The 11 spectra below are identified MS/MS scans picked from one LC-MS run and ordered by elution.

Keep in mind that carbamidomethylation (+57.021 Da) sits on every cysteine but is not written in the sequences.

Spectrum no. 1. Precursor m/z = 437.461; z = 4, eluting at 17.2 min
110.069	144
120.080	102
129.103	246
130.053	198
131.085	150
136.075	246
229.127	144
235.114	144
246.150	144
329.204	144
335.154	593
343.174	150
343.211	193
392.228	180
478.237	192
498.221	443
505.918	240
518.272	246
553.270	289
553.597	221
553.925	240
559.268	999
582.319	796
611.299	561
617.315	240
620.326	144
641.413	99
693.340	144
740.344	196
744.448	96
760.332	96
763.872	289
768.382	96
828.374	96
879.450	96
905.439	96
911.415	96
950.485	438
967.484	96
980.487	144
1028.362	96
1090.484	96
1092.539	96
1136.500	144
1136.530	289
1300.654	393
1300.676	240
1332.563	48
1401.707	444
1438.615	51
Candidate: ACNTHGRPLELYCR [very high, 99%]
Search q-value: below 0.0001
Annotated peaks:
559.268 y13^3
335.154 y2
611.299 y4
1401.707 y11
498.221 y3
950.485 y7
1300.654 y10
1136.530 b10
136.075 immonium Y
505.918 y12^3
740.344 y5
110.069 immonium H

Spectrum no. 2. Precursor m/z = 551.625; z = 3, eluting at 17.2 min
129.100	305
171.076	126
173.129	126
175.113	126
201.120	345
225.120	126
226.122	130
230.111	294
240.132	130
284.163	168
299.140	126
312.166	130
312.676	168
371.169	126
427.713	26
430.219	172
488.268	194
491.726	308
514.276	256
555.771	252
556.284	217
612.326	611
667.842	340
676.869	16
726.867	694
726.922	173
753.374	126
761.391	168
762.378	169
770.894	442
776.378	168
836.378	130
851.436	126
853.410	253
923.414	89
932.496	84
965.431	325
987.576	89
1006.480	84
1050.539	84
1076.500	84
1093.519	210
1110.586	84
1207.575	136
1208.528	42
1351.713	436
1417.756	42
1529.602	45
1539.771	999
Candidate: LSTQLKETEERYR [very high, 99%]
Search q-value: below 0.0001
Annotated peaks:
1539.771 y12
726.867 y11^2
612.326 y9^2
1351.713 y10
201.120 b2
667.842 y10-17^2
965.431 y7-17
491.726 y7^2
230.111 TQ internal
853.410 y6
555.771 y8^2
1093.519 y8-17
430.219 b4
284.163 b3-18
761.391 y12-18^2
312.166 y4^2
836.378 y6-17
173.129 a2

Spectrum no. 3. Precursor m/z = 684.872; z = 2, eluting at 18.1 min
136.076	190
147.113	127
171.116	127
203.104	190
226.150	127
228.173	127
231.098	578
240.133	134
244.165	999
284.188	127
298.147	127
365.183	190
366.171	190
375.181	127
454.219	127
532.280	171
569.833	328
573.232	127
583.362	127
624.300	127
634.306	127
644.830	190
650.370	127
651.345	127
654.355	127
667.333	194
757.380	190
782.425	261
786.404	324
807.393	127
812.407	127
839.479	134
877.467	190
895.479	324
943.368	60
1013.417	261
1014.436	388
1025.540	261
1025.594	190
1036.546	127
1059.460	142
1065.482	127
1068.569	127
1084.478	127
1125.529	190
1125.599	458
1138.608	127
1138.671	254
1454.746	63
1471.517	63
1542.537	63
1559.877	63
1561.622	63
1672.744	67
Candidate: TELGGEKAPLEPK [high, 90%]
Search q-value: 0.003
Annotated peaks:
244.165 y2
231.098 b2
1125.599 b11
569.833 y11^2
786.404 b8
1138.671 y11
203.104 a2
147.113 y1

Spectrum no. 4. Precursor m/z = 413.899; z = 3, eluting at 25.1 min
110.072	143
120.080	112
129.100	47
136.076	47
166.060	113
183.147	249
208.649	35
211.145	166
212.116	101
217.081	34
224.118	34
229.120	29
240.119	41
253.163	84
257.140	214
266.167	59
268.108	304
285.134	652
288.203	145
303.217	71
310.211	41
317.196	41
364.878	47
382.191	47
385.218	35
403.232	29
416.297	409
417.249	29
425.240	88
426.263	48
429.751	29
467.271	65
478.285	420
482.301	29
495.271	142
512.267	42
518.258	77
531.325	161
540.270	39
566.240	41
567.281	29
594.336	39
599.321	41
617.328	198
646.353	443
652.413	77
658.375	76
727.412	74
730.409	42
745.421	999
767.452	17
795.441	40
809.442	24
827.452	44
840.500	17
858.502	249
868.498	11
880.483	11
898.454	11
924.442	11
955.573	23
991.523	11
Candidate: FHPIVDDLRK [very high, 99%]
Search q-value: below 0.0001
Annotated peaks:
745.421 y6
285.134 b2
646.353 y5
478.285 y8^2
416.297 y3
858.502 y7
257.140 a2
211.145 PI internal
531.325 y4
110.072 immonium H
495.271 b4
120.080 immonium F
425.240 PIVD internal
727.412 y6-18
303.217 y2
266.167 y4^2
364.878 y9^3
382.191 b3
310.211 PIV internal
540.270 PIVDD internal
594.336 b5
385.218 DLR internal
208.649 y3^2
229.120 DL internal
429.751 y7^2
955.573 y8
840.500 y7-18

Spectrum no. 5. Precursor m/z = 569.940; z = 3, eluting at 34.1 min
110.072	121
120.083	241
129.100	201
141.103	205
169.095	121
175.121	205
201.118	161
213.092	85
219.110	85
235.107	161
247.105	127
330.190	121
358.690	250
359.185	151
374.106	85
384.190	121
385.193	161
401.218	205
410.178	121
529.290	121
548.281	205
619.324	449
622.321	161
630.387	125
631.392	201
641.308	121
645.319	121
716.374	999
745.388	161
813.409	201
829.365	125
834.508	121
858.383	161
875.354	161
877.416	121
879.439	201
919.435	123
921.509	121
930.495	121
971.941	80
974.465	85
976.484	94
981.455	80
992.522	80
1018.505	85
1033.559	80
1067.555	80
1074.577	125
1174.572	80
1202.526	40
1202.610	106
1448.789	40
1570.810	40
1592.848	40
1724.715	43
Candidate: AATSAM(ox)ETGGVPAFPER [high, 90%]
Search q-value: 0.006
Annotated peaks:
716.374 y6
619.324 y5
358.690 y6^2
120.083 immonium F
175.121 y1
401.218 y3
548.281 y4
875.354 b10-18
384.190 b5-18

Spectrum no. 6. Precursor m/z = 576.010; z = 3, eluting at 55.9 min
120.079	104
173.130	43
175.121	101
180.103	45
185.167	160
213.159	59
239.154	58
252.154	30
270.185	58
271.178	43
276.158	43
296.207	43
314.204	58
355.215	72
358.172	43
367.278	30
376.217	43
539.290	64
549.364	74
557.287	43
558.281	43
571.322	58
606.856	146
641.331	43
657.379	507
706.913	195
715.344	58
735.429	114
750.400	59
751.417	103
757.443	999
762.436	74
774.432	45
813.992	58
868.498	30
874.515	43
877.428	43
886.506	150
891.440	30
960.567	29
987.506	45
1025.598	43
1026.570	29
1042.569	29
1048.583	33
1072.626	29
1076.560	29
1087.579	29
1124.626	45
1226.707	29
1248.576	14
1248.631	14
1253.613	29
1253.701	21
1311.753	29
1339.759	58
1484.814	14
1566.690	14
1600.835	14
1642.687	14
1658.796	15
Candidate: VLTVTAVRPTLESALR [high, 90%]
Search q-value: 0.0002
Annotated peaks:
757.443 y14^2
657.379 y12^2
706.913 y13^2
185.167 a2
886.506 y8
606.856 y11^2
175.121 y1
213.159 b2
314.204 b3
813.992 y15^2
1124.626 y10-17
271.178 y2-17
558.281 y5-17
868.498 y8-18

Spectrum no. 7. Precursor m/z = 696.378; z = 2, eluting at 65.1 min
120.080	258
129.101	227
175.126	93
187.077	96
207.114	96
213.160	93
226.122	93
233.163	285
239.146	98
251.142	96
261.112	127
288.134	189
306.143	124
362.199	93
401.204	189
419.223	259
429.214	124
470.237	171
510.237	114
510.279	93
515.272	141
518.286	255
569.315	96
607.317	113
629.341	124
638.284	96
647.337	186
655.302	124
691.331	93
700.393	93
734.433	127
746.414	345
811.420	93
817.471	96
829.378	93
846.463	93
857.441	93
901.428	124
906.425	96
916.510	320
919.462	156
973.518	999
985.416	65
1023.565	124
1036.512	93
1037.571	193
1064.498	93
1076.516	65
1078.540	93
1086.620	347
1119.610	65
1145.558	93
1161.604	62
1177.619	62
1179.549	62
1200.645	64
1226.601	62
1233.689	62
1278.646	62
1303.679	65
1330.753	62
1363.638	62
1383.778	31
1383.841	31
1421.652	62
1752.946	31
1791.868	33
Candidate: ASFLGGLVEVGGSAK [very high, 99%]
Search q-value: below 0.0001
Annotated peaks:
973.518 b10
1086.620 y12
746.414 y8
916.510 y10
419.223 b4
120.080 immonium F
518.286 y6
129.101 y1-18
288.134 b3-18
647.337 y7
306.143 b3
362.199 y4
1303.679 y14-17
1233.689 y13

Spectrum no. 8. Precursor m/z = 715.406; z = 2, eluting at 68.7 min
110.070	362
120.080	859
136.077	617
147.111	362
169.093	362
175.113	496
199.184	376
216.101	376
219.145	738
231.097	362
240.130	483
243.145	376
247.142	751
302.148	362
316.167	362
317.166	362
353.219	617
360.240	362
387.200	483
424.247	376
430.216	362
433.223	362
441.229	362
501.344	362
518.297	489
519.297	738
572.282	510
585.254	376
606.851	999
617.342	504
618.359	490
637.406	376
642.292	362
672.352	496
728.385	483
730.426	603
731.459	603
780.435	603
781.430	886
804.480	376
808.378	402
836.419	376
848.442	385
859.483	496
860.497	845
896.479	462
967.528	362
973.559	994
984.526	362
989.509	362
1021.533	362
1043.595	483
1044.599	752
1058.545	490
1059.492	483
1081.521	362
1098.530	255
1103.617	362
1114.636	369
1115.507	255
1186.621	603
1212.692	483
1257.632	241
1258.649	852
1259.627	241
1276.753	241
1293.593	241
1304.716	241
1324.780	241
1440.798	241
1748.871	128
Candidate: AFPAALELVGSGAVK [high, 90%]
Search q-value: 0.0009
Annotated peaks:
120.080 immonium F
859.483 y9
518.297 y6
387.200 b4
1043.595 y11
1114.636 y12
147.111 y1
316.167 b3

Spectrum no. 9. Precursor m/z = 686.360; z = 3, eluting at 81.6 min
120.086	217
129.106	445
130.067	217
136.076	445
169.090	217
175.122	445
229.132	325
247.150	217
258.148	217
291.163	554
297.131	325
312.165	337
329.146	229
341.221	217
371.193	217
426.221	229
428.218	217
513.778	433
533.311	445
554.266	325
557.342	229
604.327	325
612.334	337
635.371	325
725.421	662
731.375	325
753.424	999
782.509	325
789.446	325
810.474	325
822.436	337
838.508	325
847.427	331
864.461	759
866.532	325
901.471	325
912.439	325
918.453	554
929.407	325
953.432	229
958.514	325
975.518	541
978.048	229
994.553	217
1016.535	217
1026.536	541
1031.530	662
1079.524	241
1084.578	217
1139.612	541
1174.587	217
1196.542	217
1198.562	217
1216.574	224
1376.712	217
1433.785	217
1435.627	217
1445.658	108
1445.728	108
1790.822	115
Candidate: TDLRGPIICIAENALESGK [high, 90%]
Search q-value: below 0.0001
Annotated peaks:
753.424 b7
864.461 y16^2
1031.530 y10
291.163 y3
918.453 y9
1026.536 b9
1139.612 b10
513.778 b9^2
312.165 b6-17^2
847.427 y8
604.327 y6
258.148 y5-18^2

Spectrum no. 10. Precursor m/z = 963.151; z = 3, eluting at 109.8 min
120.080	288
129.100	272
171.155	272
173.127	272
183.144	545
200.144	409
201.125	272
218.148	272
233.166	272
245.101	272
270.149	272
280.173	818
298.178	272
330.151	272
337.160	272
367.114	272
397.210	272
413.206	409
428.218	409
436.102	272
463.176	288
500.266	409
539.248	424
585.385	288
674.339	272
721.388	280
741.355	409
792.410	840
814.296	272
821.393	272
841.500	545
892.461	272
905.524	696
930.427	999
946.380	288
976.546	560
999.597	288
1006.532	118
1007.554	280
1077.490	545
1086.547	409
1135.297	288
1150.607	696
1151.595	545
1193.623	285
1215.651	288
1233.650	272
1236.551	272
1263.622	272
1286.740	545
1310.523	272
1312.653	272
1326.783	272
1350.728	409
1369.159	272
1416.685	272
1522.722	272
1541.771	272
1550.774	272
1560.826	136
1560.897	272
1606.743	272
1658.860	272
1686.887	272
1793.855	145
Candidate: ISEGDASGNVFYSPISISSALAM(ox)VSLGAK [high, 90%]
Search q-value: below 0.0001
Annotated peaks:
930.427 b10
905.524 y9
1150.607 y12
976.546 y10
1077.490 b11
1286.740 y14-64
1350.728 y14
120.080 immonium F
1193.623 y24^2
721.388 y7
173.127 a2
201.125 b2
218.148 y2
298.178 SPI internal
1560.897 y16
1606.743 b16-18

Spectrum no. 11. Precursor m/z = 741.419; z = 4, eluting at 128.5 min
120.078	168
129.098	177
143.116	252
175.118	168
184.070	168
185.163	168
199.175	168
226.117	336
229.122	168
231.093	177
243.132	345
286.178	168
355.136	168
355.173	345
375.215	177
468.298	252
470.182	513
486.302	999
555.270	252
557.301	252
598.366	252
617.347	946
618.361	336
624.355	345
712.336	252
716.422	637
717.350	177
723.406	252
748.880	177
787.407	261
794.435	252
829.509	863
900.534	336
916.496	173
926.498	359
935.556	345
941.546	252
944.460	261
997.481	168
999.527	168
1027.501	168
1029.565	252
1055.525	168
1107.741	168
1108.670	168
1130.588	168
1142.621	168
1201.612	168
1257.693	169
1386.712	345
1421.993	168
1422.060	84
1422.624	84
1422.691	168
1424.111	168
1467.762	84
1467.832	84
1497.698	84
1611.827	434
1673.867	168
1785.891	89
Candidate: LLAVEAGVSIATLLPQEDLEALVMPTLR [high, 90%]
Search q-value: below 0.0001
Annotated peaks:
486.302 y4
617.347 y5
829.509 y7
716.422 y6
1611.827 y14
935.556 b10-18
1386.712 y12
900.534 y8
468.298 y4-18
1029.565 y9
748.880 y13-18^2
1257.693 y11
175.118 y1
286.178 IAT internal

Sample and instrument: Organism: Cyprinus carpio. The study examines how common carp skin mucus proteins change after exposure to the ciliate parasite Ichthyophthirius multifiliis. Fish were exposed by cohabitation with naturally infected gourami, and their skin mucus was sampled at 1 and 9 days post-exposure, alongside non-exposed controls (3 fish per group). Experimental condition: material: skin mucus; treatment: Ichthyophthirius multifiliis exposure by cohabitation; time: 9 days post-exposure; group: exposed 9 days. Proteins were proteolysed with trypsin. The mass spectrometer was TripleTOF 5600.